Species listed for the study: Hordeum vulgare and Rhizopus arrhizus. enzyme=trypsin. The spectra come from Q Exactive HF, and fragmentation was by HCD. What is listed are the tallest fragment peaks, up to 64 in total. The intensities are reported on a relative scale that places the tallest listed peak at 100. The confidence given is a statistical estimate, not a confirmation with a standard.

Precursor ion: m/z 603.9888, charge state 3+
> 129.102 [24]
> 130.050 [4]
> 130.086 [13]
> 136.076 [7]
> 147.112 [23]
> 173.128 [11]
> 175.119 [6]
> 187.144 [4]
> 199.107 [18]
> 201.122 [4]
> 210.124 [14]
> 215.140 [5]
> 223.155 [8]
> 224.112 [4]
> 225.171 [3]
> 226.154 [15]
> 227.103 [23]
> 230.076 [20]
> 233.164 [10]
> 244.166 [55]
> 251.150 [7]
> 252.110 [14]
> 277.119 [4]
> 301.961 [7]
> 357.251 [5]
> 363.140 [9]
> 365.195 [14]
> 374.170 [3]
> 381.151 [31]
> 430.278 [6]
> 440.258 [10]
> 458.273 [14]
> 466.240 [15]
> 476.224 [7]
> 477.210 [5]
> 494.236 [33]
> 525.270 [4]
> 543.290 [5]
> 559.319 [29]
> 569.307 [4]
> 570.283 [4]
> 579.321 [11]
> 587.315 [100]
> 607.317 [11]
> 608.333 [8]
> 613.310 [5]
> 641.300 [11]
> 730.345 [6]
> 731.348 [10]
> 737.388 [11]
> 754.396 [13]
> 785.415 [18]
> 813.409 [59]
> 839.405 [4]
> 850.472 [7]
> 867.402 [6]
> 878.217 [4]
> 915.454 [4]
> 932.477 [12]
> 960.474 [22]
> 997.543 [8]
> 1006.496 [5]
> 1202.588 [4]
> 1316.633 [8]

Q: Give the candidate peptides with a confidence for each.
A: RLSTEPEFIENHIPK
Probability correct: 0.99

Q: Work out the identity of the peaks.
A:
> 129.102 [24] y1-H2O
> 130.050 [4] unknown
> 130.086 [13] y1-NH3
> 136.076 [7] unknown
> 147.112 [23] y1
> 173.128 [11] internal LS-CO
> 175.119 [6] unknown
> 187.144 [4] unknown
> 199.107 [18] internal EP-CO
> 201.122 [4] internal LS
> 210.124 [14] unknown
> 215.140 [5] unknown
> 223.155 [8] internal HI-CO
> 224.112 [4] internal NH-CO
> 225.171 [3] unknown
> 226.154 [15] y2-H2O
> 227.103 [23] internal EP
> 230.076 [20] unknown
> 233.164 [10] unknown
> 244.166 [55] y2
> 251.150 [7] internal HI
> 252.110 [14] internal NH
> 277.119 [4] internal EF
> 301.961 [7] unknown
> 357.251 [5] y3
> 363.140 [9] internal ENH-H2O
> 365.195 [14] internal NHI
> 374.170 [3] internal PEF
> 381.151 [31] internal ENH
> 430.278 [6] a4
> 440.258 [10] b4-H2O
> 458.273 [14] b4
> 466.240 [15] unknown
> 476.224 [7] unknown
> 477.210 [5] unknown
> 494.236 [33] internal IENH
> 525.270 [4] unknown
> 543.290 [5] unknown
> 559.319 [29] a5
> 569.307 [4] b5-H2O
> 570.283 [4] b5-NH3
> 579.321 [11] unknown
> 587.315 [100] b5
> 607.317 [11] unknown
> 608.333 [8] unknown
> 613.310 [5] unknown
> 641.300 [11] unknown
> 730.345 [6] unknown
> 731.348 [10] unknown
> 737.388 [11] y6
> 754.396 [13] unknown
> 785.415 [18] a7
> 813.409 [59] b7
> 839.405 [4] unknown
> 850.472 [7] y7
> 867.402 [6] unknown
> 878.217 [4] unknown
> 915.454 [4] unknown
> 932.477 [12] a8
> 960.474 [22] b8
> 997.543 [8] y8
> 1006.496 [5] unknown
> 1202.588 [4] b10
> 1316.633 [8] b11